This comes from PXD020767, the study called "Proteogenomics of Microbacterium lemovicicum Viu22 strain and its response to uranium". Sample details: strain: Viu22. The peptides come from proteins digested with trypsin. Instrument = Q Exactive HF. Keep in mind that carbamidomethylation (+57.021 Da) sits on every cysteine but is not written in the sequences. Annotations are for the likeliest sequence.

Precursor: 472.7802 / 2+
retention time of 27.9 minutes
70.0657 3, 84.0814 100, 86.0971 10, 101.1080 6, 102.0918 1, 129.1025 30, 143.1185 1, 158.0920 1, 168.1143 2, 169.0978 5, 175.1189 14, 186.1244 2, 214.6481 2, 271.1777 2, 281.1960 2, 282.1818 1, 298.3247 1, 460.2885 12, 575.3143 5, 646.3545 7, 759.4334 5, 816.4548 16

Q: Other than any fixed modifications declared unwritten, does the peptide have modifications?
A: None to report.

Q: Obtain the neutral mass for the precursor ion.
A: It is 943.546 Da, since (m/z − 1.00728) × 2 gives that value.

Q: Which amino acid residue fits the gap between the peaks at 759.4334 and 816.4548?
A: The observed gap, 57.0214, agrees with the residue mass of glycine (G), 57.0215.

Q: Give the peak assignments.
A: y1 at 175.1189 | y4 at 460.2885 | y5 at 575.3143 | y6 at 646.3545 | y7 at 759.4334 | y8 at 816.4548 | b2 at 186.1244 | y1-17 at 158.0920 | y2-17 at 271.1777 | b2-18 at 168.1143 | b2-17 at 169.0978 | b3-18 at 281.1960 | b3-17 at 282.1818 | a1 at 101.1080 | K-17 immonium at 84.0814 | L/I immonium at 86.0971

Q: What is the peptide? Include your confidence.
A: KGLADTALR
ID confidence: near certain, 99%

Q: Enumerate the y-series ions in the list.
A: y1, y4, y5, y6, y7 and y8.

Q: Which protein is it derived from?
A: DNA-directed RNA polymerase subunit beta' (rpoC, A0A147F9T3, Microbacterium testaceum), residues 841 to 849; number of other genes with the same peptide: 1.

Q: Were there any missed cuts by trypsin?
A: 1, located after K1.